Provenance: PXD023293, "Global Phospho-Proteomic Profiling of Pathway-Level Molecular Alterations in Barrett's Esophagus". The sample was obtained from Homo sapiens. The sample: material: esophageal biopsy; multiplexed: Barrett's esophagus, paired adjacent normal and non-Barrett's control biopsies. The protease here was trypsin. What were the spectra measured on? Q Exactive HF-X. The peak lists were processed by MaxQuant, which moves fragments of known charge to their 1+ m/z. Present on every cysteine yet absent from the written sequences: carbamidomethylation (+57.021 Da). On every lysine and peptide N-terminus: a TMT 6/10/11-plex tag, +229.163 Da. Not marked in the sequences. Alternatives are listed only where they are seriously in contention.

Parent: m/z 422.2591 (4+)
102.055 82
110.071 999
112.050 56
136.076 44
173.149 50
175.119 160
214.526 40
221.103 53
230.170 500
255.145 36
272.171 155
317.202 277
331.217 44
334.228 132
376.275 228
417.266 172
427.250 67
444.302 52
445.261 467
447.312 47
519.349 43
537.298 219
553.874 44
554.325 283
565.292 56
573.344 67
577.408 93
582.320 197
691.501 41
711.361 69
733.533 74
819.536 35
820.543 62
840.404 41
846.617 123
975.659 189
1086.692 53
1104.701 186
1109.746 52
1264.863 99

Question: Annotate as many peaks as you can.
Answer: 110.071: H immonium, 230.170: tag ion, 445.261: b2, 554.325: a3, 317.202: b1, 376.275: y1, 582.320: b3, 975.659: y4, 1104.701: y5, 417.266: a2, 846.617: y3, 102.055: E immonium, 733.533: y2, 711.361: b4, 427.250: b2-H2O, 565.292: b3-NH3, 1086.692: y5-H2O, 840.404: b5

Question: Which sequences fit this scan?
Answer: SQHEELKK
How sure: 99%
Not ruled out: none

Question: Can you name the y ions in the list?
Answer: y1, y2, y3, y4 and y5.